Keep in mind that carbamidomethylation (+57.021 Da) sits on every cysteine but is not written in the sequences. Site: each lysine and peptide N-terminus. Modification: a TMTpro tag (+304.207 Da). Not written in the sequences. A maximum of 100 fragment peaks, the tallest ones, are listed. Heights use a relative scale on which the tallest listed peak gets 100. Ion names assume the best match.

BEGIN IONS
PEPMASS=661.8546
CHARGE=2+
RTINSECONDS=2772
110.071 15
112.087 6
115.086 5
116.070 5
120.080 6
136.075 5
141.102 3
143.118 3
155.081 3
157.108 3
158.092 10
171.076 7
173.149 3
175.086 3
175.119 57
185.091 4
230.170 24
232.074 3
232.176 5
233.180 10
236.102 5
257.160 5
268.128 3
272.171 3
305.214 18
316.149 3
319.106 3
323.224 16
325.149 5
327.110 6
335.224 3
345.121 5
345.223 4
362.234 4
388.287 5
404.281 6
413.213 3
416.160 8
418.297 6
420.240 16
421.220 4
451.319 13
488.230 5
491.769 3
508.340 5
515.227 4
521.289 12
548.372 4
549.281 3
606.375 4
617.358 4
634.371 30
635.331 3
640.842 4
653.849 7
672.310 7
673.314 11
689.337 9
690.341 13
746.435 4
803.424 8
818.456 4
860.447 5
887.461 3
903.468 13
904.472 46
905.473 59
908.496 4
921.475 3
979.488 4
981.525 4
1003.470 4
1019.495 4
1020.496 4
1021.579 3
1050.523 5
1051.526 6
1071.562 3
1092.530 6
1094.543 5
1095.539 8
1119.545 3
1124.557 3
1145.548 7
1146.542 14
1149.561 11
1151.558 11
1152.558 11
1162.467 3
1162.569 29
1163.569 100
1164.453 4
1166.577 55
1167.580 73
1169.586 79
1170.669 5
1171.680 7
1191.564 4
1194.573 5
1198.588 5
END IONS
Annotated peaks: {"175.119": "y1 +R", "345.223": "y3 +AV", "689.337": "y6 +PSC", "903.468": "y8 +TL", "420.240": "b1 +D", "521.289": "b2 +T", "634.371": "b3 +L", "818.456": "b5 +PS", "157.108": "y1-H2O", "158.092": "y1-NH3", "257.160": "y2-NH3", "488.230": "y4-NH3", "672.310": "y6-NH3", "606.375": "a3", "112.087": "Imm-R-NH3", "305.214": "whole tag"}
Putative IDs:
1. DTLPSCAVR (strong)
PTMs: only the fixed ones
Elemental formula: C49[13C]7H96N14[15N]2O18S
Intensity explained: 19%
Source protein: N-acetylmuramoyl-L-alanine amidase (PGLYRP2, Q96PD5)
Organism: Homo sapiens
Observed mass: 1321.695 Da
Order not shown by the fragments: P4-S5, A7-V8

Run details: Material from Homo sapiens was analysed. The digesting enzyme was trypsin. Run on Orbitrap Exploris 480, fragmented with HCD.